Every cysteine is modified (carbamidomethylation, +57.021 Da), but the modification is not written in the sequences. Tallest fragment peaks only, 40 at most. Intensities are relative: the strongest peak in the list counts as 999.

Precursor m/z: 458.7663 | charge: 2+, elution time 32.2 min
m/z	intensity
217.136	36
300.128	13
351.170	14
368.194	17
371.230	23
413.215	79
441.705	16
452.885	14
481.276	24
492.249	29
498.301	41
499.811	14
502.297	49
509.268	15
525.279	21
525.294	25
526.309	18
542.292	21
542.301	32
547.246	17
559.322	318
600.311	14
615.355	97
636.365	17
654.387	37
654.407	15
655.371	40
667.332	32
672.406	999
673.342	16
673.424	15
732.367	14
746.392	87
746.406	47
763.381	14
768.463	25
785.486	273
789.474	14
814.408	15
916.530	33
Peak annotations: a2 at 217.136, internal GNQ at 300.128, y3-17 at 371.230, internal LGNQ at 413.215, y4 at 502.297, y5-17 at 542.292, y5 at 559.322, y6-17 at 655.371, y6 at 672.406, y7-17 at 768.463, y7 at 785.486, prec at 916.530
Best match: MLLGNQLK
Conf.: near certain
Other contenders: none
Calculated mass: 915.5212 Da | Explained intensity: 72% | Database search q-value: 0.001 | Observed mass: 915.518 Da

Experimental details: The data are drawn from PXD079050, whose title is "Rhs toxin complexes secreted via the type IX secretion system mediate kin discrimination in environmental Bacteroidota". Organism: Chryseobacterium nematophagum. For digestion, trypsin was used. The spectra were recorded on timsTOF HT.